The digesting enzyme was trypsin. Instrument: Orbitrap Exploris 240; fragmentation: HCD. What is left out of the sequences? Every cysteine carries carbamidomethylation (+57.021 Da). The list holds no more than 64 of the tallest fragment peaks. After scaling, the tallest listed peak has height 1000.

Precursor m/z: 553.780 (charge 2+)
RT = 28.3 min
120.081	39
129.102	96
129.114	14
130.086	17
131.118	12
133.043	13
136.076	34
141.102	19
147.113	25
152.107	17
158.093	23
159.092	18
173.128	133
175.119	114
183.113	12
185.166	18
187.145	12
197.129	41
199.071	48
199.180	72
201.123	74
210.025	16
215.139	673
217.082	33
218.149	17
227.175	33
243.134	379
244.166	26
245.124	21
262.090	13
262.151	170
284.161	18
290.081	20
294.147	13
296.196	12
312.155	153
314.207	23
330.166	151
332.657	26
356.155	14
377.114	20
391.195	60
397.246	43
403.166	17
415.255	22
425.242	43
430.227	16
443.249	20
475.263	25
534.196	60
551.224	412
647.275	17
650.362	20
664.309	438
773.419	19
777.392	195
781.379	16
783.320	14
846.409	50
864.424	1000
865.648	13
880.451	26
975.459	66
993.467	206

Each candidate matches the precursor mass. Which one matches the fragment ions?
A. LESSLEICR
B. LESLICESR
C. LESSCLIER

Option B.

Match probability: 99%
Fragment annotation:
ion	m/z
imm(R)	129.114
imm(C(cam))	133.043
y1-NH3	158.093
internal-SL-CO	173.128
y1	175.119
internal-SL-H2O	183.113
internal-ES-H2O	199.071
internal-LI-CO	199.180
internal-SL	201.123
a2	215.139
internal-ES	217.082
internal-LI	227.175
b2	243.134
y2-NH3	245.124
y2	262.151
internal-CE	290.081
internal-SLI-H2O	296.196
b3-H2O	312.155
internal-SLI	314.207
b3	330.166
y5++	332.657
internal-CES	377.114
y3	391.195
internal-ICE	403.166
a4	415.255
b4-H2O	425.242
b4	443.249
y4-NH3	534.196
y4	551.224
y5	664.309
y6	777.392
y7-H2O	846.409
y7	864.424
y8-H2O	975.459
y8	993.467